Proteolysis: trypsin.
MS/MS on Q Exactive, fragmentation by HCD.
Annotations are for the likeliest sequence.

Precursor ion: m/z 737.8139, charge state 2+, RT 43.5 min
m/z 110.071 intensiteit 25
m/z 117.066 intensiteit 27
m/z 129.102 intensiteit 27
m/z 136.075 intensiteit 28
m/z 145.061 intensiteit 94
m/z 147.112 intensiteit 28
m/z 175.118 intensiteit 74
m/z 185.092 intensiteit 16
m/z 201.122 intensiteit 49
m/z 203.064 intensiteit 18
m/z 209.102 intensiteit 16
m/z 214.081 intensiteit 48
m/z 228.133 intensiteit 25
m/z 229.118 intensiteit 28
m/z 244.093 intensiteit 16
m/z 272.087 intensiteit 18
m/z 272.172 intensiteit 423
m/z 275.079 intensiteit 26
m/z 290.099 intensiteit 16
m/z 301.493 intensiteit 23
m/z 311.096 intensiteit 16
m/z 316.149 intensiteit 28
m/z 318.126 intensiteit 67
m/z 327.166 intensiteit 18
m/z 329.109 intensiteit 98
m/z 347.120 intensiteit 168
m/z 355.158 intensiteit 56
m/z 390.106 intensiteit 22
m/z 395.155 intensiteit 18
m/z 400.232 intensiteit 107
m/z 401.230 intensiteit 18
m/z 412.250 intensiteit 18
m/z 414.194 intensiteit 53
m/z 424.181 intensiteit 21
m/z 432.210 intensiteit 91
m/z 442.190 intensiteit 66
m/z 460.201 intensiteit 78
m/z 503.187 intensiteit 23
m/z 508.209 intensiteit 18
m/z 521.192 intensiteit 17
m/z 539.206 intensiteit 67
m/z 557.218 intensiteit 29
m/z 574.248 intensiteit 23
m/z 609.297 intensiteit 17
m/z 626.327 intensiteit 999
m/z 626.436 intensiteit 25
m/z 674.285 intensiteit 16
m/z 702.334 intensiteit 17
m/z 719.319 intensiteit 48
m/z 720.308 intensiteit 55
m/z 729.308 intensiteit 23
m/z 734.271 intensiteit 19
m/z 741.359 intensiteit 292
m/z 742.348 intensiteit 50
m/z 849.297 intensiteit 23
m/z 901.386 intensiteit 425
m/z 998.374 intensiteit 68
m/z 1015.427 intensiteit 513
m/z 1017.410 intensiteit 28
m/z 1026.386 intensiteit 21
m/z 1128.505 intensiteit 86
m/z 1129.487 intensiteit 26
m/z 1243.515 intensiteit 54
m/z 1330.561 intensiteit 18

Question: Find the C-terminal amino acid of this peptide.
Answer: Arginine, i.e. R.

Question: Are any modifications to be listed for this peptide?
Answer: Reportable modification: yes; carbamidomethylation on C7.

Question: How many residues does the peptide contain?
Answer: 13 amino acid residues.

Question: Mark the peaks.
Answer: 175.118 -> y1; 272.172 -> y2; 400.232 -> y3; 626.327 -> y5; 741.359 -> y6; 901.386 -> y7; 1015.427 -> y8; 508.209 -> y8++; 1128.505 -> y9; 1243.515 -> y10; 1330.561 -> y11; 145.061 -> b2; 347.120 -> b4; 460.201 -> b5; 574.248 -> b6; 734.271 -> b7; 849.297 -> b8; 609.297 -> y5-NH3; 214.081 -> b3-H2O; 329.109 -> b4-H2O; 442.190 -> b5-H2O; 557.218 -> b6-NH3; 117.066 -> a2; 432.210 -> a5; 729.308 -> p-NH3++; 201.122 -> int. DL-CO; 203.064 -> int. SD; 228.133 -> int. LN; 229.118 -> int. DL; 272.087 -> int. SSD-H2O; 275.079 -> int. NC(cam); 290.099 -> int. SSD; 316.149 -> int. SDL; 390.106 -> int. NC(cam)D

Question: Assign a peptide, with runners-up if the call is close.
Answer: GSSDLNC(cam)DPEQPR - near certain, 99%

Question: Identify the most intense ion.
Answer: For m/z 626.327, the assignment is y5: the last 5 residues (PEQPR), charge 1+.